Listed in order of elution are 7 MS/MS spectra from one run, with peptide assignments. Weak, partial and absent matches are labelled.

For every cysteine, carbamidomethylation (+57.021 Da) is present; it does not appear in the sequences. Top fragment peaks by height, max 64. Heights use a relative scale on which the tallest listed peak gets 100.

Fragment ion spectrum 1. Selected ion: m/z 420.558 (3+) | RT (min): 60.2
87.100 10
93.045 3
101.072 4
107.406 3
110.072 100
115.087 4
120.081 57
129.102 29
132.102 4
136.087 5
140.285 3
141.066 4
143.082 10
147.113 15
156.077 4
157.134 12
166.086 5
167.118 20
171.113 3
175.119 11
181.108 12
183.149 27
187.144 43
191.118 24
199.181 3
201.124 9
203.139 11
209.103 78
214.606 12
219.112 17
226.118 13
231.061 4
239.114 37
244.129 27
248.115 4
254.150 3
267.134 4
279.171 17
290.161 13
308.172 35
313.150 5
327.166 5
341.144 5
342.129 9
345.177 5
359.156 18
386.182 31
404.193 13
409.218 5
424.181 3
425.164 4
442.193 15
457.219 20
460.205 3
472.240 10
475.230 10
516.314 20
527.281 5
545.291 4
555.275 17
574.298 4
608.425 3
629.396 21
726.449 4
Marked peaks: 166.09: y1, 267.13: y2, 404.19: y3, 475.23: y4, 574.30: y5, 244.13: b2, 359.16: b3, 472.24: b4, 386.18: y3-H2O, 457.22: y4-H2O, 226.12: b2-H2O, 341.14: b3-H2O, 342.13: b3-NH3, 555.28: b5-H2O, 308.17: int. VAH, 409.22: int. VAHT, 110.07: imm. H, 120.08: imm. F
Putative peptide: KDDLTIVAHTF (confidence 99%)
Formula: C57H90N14O18; Calculated mass: 1258.6558 Da

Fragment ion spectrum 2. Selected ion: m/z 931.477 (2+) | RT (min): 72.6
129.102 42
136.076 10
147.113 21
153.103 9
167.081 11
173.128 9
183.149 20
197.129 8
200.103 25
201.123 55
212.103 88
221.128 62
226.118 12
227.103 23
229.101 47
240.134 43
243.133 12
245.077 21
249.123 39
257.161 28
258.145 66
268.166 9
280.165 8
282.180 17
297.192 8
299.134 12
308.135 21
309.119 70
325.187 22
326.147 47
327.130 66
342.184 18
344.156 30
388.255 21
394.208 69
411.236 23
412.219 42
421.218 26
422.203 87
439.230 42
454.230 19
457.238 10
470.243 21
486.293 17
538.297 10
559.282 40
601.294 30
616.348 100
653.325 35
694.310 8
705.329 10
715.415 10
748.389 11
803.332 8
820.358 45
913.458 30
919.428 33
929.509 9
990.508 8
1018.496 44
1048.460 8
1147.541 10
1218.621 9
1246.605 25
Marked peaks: 147.11: y1, 388.26: y3, 616.35: y5, 715.42: y6, 929.51: y8, 1048.46: b9, 1147.54: b10, 1246.61: b11, 129.10: y1-H2O, 257.16: y2-H2O, 258.15: y2-NH3, 422.20: b4-H2O, 201.12: a2, 325.19: int. IPN, 342.18: int. PML, 454.23: int. PNIE, 470.24: int. PMLQ, 705.33: int. PNIENH
Putative peptide: DIPNIENHDVVPMLQK (confidence 85%)
Formula: C81H132N22O26S; Calculated mass: 1860.9404 Da

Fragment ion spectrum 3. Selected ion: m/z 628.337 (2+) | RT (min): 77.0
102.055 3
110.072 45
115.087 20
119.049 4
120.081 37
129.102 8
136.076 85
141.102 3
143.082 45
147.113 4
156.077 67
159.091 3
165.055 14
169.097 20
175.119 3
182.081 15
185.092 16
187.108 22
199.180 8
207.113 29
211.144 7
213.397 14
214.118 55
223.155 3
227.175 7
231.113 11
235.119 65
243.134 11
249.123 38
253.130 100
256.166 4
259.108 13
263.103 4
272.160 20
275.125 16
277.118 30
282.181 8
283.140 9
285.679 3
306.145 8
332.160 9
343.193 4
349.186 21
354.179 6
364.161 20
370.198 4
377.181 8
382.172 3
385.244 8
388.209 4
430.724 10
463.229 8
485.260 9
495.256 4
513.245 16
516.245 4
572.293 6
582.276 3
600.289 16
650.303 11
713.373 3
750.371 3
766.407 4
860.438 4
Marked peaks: 156.08: y1, 253.13: y2, 382.17: y3, 495.26: y4, 766.41: y7, 143.08: b2, 214.12: b3, 377.18: b4, 235.12: y2-H2O, 364.16: y3-H2O, 115.09: a2, 349.19: a4, 199.18: int. IL-CO, 227.18: int. IL, 243.13: int. LE, 272.16: int. ISA, 306.15: int. AAY, 385.24: int. ISAI, 102.06: imm. E, 110.07: imm. H, 136.08: imm. Y
Putative peptide: AAAYISAILEPH (confidence 99%)
Formula: C58H90N14O17; Calculated mass: 1254.6608 Da

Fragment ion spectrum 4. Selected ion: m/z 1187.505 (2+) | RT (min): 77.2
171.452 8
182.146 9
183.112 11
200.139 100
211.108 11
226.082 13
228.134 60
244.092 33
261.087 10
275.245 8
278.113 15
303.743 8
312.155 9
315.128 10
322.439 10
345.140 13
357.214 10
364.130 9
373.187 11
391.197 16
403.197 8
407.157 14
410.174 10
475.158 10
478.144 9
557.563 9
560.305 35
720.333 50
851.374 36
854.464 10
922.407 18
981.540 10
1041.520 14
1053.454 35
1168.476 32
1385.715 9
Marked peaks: 560.31: y5, 720.33: y6, 851.37: y7, 922.41: y8, 1053.45: y9, 1168.48: y10, 228.13: b2, 391.20: b3, 357.21: y3-NH3, 211.11: b2-NH3, 373.19: b3-H2O, 200.14: a2, 226.08: int. NE-H2O, 244.09: int. NE, 278.11: int. YN, 315.13: int. GEQ, 345.14: int. NET, 407.16: int. YNE, 475.16: int. CGEQ, 478.14: int. MCGE
Putative peptide: NIYNETENEVDMAMCGEQVK (confidence 90%)
Formula: C96H152N26O38S3; Calculated mass: 2372.9923 Da

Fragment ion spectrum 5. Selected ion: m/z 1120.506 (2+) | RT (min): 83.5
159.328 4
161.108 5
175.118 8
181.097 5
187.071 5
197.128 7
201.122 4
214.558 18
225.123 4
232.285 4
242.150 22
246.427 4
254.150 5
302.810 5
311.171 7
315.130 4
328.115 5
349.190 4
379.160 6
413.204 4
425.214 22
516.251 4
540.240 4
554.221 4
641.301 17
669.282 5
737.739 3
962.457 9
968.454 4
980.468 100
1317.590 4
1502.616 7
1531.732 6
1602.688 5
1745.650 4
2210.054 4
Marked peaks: 175.12: y1, 425.21: y3, 540.24: y4, 669.28: y5, 980.47: y8, 1502.62: y12, 242.15: b2, 962.46: y8-H2O, 225.12: b2-NH3, 311.17: b3-H2O, 379.16: int. QSY
Putative peptide: IQSYFVDEYDPTIEDSYR (confidence 90%)
Formula: C101H142N22O36; Calculated mass: 2238.9957 Da

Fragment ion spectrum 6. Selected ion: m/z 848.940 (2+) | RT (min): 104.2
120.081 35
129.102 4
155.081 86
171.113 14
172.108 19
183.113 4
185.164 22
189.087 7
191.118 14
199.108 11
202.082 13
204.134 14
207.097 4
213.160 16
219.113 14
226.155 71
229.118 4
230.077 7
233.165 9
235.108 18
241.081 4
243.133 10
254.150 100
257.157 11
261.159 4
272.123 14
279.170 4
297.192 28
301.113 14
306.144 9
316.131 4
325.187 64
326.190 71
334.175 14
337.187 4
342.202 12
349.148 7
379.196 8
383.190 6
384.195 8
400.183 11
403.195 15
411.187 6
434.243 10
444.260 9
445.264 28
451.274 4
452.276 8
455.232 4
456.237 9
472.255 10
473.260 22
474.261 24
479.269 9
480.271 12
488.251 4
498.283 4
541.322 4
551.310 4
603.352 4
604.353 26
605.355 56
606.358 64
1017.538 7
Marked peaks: 204.13: y2, 434.24: y4, 1017.54: y10, 129.10: y1-H2O, 254.15: b3-H2O, 120.08: imm. F
Putative peptide: LASNFFAQAEALMVGK (confidence 30%)

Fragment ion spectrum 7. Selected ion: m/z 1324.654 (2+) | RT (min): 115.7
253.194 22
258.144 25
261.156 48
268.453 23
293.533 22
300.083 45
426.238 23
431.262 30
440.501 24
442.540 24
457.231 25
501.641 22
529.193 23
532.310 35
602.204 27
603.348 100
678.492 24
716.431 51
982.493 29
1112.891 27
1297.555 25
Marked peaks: 261.16: y2, 431.26: y4, 532.31: y5, 603.35: y6, 716.43: y7, 300.08: b3-H2O, 602.20: b7-H2O, 258.14: int. SGI, 457.23: int. IVDE
Putative peptide: DDSASSGIVDEVDLTEANILATGLNK picked at isotope +1 (confidence 60%)

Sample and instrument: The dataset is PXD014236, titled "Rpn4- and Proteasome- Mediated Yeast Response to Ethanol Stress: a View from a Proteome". The analysed material came from Saccharomyces cerevisiae. Conditions of this sample: medium: YPD. The digestion used trypsin. The mass spectrometer used for acquisition was Q Exactive HF.